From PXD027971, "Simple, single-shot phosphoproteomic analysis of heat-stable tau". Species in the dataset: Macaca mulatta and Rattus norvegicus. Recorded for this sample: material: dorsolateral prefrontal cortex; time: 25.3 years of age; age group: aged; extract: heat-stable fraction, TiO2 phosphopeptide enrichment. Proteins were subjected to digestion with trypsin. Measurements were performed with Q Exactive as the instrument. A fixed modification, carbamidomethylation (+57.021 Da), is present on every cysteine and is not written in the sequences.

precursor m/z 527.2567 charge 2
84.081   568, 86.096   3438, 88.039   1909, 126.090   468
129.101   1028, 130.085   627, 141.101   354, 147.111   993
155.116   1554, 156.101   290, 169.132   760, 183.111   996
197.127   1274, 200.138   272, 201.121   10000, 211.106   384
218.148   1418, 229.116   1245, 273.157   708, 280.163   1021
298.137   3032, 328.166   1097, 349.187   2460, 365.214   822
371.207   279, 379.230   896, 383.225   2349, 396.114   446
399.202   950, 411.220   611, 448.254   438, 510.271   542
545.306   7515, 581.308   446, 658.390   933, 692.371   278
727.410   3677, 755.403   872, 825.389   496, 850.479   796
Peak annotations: {"y1": 147.111, "y2": 218.148, "y3": 349.187, "y4": 448.254, "y5": 545.306, "y5^2": 273.157, "y6": 658.390, "y7": 825.389, "b2": 229.116, "b3": 396.114, "y1-18": 129.101, "y1-17": 130.085, "y2-18": 200.138, "y7-98": 727.410, "b2-18": 211.106, "b3-98": 298.137, "b4-98": 411.220, "a1": 88.039, "a2": 201.121, "internal PV-28": 169.132, "internal PV": 197.127, "internal PVM": 328.166, "internal PVMA": 399.202, "imm. K-17": 84.081, "imm. L/I": 86.096}
Peptide: DLS[Phospho]LPVMAK
Probability: 99%
Close rivals: none
Modifications: phosphorylation on S3
Elemental formula: C43H77N10O16PS
Monoisotopic mass: 1052.4977 Da
Error: +1.1 ppm
Intensity explained: 79%
Bonds covered: 7 of 8
Observed mass: 1052.499 Da